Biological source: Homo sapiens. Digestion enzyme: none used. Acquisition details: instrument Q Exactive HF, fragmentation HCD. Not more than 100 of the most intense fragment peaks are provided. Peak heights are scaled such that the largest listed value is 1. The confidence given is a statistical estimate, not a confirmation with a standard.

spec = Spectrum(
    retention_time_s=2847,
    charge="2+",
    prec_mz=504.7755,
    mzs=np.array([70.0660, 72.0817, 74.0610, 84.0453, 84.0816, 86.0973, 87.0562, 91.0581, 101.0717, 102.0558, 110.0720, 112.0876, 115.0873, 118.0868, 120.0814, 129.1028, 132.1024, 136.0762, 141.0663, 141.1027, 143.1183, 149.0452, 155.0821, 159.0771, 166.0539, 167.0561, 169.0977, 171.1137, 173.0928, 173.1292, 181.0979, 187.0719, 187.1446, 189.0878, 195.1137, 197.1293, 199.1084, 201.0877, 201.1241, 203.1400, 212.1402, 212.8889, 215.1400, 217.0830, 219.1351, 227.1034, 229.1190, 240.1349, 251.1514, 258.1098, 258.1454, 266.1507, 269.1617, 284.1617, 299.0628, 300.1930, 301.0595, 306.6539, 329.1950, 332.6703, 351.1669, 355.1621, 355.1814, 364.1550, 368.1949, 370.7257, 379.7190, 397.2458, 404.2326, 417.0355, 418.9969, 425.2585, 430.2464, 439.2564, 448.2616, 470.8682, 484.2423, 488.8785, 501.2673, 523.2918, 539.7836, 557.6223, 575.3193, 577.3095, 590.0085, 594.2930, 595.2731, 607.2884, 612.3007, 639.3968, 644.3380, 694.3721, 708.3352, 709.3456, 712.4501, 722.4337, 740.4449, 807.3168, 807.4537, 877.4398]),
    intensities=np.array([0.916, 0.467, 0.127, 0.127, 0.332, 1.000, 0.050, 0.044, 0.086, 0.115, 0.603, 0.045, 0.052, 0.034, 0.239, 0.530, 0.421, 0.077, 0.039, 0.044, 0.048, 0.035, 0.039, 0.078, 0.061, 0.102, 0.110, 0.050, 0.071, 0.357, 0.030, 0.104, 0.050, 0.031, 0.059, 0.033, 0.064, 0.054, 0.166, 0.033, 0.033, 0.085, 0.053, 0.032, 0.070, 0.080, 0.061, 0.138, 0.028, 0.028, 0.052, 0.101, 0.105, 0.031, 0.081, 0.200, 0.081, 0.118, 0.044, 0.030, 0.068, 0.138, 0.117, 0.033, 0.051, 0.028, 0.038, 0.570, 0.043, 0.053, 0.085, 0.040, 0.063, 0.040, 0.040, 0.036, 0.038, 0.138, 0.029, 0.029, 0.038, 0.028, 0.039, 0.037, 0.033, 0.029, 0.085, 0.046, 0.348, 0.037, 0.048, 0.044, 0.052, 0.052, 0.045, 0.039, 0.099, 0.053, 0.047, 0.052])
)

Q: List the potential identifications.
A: KEPEQPPAL
Confidence in the match: 99%

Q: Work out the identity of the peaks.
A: imm P at 70.0660, imm E-H2O at 84.0453, imm K-NH3 at 84.0816, imm L/I at 86.0973, imm Q at 101.0717, imm E at 102.0558, y1+ at 132.1024, y2+ at 203.1400, b2-H2O+ at 240.1349, b2+ at 258.1454, PPA internal at 266.1507, y3+ at 300.1930, b5++ at 306.6539, PEQ internal at 355.1621, b6++ at 355.1814, y4+ at 397.2458, b4+ at 484.2423, b5-H2O+ at 594.2930, b5-NH3+ at 595.2731, b5+ at 612.3007, b8+ at 877.4398

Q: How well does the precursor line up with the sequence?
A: The calculated m/z is 504.7717, so the error is +7.6 ppm.

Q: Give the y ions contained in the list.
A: y1, y2, y3 and y4.

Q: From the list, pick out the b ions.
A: b2, b4, b5, b6 and b8.

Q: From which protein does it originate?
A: Lysophosphatidylcholine acyltransferase 1 (LPCAT1, Q8NF37), residues 82 to 90.